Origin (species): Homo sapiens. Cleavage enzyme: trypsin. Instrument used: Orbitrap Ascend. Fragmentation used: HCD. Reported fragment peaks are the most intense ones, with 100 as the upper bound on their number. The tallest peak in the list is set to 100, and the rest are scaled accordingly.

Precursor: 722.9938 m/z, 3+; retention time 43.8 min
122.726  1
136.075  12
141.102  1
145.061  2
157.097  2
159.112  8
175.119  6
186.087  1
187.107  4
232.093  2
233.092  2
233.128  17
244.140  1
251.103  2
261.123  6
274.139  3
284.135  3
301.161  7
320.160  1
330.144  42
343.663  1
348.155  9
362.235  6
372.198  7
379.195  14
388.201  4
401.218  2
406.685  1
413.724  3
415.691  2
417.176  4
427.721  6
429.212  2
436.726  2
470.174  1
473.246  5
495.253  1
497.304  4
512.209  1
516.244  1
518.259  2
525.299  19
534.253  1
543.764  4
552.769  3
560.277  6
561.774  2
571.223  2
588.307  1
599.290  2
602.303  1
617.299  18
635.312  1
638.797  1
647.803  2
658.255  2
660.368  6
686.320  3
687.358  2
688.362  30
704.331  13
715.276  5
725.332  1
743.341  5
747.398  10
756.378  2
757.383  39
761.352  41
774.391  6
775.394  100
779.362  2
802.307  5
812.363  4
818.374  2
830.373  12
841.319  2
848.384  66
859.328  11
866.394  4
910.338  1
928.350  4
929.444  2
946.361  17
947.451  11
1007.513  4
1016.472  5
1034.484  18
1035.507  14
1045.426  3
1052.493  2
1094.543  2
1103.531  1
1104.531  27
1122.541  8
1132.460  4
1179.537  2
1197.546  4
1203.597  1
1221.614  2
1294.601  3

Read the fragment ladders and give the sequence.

The uncharged mass of the precursor at m/z 722.9938 (3+) is 2165.960 Da.

y series, read from the C-terminus, beginning at water plus a proton (19.018):
y1 175.119: +156.101 = R
y? 470.174: +295.055 = a stretch that the mass alone does not identify
y? 571.223: +101.049 = T
y? 658.255: +87.032 = S
y? 715.276: +57.021 = G
y? 802.307: +87.031 = S
y? 859.328: +57.021 = G
y? 946.361: +87.033 = S
y? 1045.426: +99.065 = V
y? 1132.460: +87.034 = S
What remains between the final y ion and the whole peptide (MH+)? 1034.51 = a stretch that the mass alone does not identify

For the b series, read from the N-terminus and start from a proton (1.007):
b1 362.235: +361.228 = G with the terminal +304.21
b2 525.299: +163.064 = Y
b3 688.362: +163.063 = Y
b4 775.394: +87.032 = S
b6 1035.507: +260.113 = perhaps L/I + M(+15.99), or P + Y (order unknown)
b7 1122.541: +87.034 = S
b8 1221.614: +99.073 = V

Partial sequence: [+304.2071]-GYYS[gap 260.113]SVSGSGST[gap 295.055]R.

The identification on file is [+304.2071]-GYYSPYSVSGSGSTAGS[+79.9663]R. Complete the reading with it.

260.113 Da is PY, whose residues add up to 260.116.
295.055 Da is AGS[+79.9663], whose residues add up to 295.057.
The whole peptide comes to 2165.959 Da, against 2165.960 measured.

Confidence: very strong
Labelled peaks:
175.12,y1 +R
470.17,y4 +AGS[+79.9663]
571.22,y5 +T
658.26,y6 +S
715.28,y7 +G
802.31,y8 +S
859.33,y9 +G
946.36,y10 +S
1045.43,y11 +V
1132.46,y12 +S
362.24,b1 +[+304.2071]-G
525.30,b2 +Y
688.36,b3 +Y
775.39,b4 +S
1035.51,b6 +PY
1122.54,b7 +S
1221.61,b8 +V
244.14,y2-H3PO4
301.16,y3-H3PO4
372.20,y4-H3PO4
473.25,y5-H3PO4
560.28,y6-H3PO4
617.30,y7-H3PO4
704.33,y8-H3PO4
761.35,y9-H3PO4
841.32,y9-H2O
848.38,y10-H3PO4
928.35,y10-H2O
947.45,y11-H3PO4
1034.48,y12-H3PO4
1197.55,y13-H3PO4
1294.60,y14-H3PO4
647.80,y14-H3PO4++
757.38,b4-H2O
1104.53,b7-H2O
1203.60,b8-H2O
497.30,a2
660.37,a3
747.40,a4
1007.51,a6
1094.54,a7
145.06,SG internal
159.11,SV-CO internal
187.11,SV internal
232.09,SGS internal
233.09,YS-H2O internal
233.13,PY-CO internal
251.10,YS internal
261.12,PY internal
274.14,SVS internal
330.14,YSP-H2O internal
348.16,YSP internal
534.25,PYSVS internal
136.08,imm. Y